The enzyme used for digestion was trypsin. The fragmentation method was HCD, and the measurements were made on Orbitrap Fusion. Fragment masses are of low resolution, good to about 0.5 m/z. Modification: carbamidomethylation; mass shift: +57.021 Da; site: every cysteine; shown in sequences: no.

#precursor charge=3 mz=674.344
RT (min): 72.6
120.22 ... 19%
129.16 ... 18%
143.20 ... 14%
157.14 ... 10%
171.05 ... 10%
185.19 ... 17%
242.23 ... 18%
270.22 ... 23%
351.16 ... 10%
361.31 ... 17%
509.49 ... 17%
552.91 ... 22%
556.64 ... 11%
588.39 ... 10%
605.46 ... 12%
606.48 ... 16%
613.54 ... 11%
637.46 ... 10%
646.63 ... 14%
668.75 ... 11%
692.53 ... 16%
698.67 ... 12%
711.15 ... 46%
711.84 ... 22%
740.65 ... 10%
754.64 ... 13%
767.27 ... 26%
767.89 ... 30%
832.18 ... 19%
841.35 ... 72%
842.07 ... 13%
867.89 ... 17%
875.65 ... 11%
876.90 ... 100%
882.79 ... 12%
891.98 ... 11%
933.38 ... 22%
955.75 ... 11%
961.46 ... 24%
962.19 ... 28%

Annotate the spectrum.
imm. F = 120.22, a2+ or y1-H2O+ = 129.16, b2+ = 157.14, a3+ = 242.23, b3+ = 270.22, y3+ = 351.16, y7++ = 361.31, b9++ or y5+ = 509.49, b11-H2O++ = 613.54, y12-H2O++ = 637.46, y12++ = 646.63, y13++ = 711.15, y14++ = 767.27, y15++ = 841.35, y16++ = 876.90, y17++ = 933.38, y18++ = 961.46

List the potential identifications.
VGLAFIEMREPGPDGTFGK
Probability: 99%